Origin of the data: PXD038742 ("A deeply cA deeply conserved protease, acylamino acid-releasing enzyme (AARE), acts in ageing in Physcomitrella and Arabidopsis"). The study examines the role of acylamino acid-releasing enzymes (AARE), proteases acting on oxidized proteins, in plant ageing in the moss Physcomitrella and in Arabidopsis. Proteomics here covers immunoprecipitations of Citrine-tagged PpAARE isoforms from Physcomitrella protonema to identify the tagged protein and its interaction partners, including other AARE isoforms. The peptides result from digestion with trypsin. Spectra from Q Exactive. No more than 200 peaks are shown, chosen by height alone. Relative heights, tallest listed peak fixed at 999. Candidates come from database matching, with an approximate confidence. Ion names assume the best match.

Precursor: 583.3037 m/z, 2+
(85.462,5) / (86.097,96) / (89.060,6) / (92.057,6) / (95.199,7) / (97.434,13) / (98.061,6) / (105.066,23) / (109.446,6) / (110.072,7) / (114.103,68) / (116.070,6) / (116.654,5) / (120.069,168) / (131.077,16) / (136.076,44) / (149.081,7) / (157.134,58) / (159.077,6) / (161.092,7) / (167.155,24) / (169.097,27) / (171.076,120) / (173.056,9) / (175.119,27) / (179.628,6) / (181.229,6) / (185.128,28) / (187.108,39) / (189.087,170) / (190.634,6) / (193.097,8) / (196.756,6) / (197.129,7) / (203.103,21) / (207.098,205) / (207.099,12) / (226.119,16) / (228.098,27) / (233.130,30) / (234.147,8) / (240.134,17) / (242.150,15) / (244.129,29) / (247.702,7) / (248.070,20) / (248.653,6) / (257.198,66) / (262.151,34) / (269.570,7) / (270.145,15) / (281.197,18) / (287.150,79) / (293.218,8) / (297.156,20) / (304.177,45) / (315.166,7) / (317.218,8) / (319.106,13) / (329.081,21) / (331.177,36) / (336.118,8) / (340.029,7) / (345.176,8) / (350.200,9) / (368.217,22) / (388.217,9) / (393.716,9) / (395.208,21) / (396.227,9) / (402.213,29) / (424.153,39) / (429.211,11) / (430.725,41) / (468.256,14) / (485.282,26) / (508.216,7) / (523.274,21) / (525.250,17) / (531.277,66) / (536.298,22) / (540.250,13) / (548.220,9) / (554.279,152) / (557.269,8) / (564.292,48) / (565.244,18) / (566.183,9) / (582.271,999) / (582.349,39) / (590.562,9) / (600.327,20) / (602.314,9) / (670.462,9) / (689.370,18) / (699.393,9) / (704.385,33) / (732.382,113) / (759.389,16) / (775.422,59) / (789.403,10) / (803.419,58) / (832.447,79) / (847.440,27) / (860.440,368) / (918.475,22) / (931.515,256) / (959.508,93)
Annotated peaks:
ion	m/z
immonium Y	136.076
y2-18	189.087
y2	207.098
int GVS-18	226.119
int PAA	240.134
int GVS	244.129
b2-17	287.150
int PAAG	297.156
b2	304.177
int AGVS	315.166
b5^2	331.177
y4-18	345.176
int PAAGV	396.227
b7^2	402.213
int PYPA	429.211
b8^2	430.725
a4	536.298
int PYPAAG	557.269
b4	564.292
y7	602.314
a6	704.385
b6	732.382
a7	775.422
b7	803.419
a8	832.447
b8	860.440
a9	931.515
b9	959.508
Peptide: FRPYPAAGVST, near certain
Calculated mass: 1164.5928 Da | Error: +0.1 ppm | Matched intensity: 40% | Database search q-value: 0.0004 | Residues whose order the peaks leave open: F1-R2, P3-Y4, S10-T11